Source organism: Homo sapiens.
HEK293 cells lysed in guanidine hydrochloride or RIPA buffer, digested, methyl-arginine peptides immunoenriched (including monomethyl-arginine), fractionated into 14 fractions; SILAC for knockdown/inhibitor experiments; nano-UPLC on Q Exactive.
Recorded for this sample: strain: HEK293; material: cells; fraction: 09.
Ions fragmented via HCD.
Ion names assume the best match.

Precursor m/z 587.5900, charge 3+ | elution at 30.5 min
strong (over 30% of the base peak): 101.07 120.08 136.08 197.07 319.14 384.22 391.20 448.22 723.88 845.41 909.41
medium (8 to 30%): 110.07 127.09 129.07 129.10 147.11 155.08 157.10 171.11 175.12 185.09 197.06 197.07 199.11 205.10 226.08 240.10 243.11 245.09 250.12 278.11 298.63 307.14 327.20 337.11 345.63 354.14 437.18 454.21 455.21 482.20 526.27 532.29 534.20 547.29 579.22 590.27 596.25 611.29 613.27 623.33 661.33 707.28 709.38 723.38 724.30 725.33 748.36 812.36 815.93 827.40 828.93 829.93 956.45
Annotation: y1 147.11, y3 391.20, y4 448.22, y5 611.29, y6 725.33, y7 812.36, y8 909.41, y8^2 455.21, b2 205.10, b3 319.14, b4 482.20, b5 596.25, b6 724.30, y1-H2O 129.10, y3-CH4SO 327.20, y4-CH4SO 384.22, y5-CH4SO 547.29, y6-CH4SO 661.33, y7-CH4SO 748.36, y8-CH4SO 845.41, b5-NH3 579.22, b6-NH3 707.28, a4 454.21, Imm-Q 101.07, Imm-F 120.08, Imm-Y 136.08
Peptide: FGNYNQQPSNYGPM(+15.99)K, 90%
Modifications: oxidation on M14; Calculated monoisotopic mass: 1759.7624 Da; Precursor mass error: -8.1 ppm; Protein's organism: Homo sapiens; Neutral mass: 1759.748 Da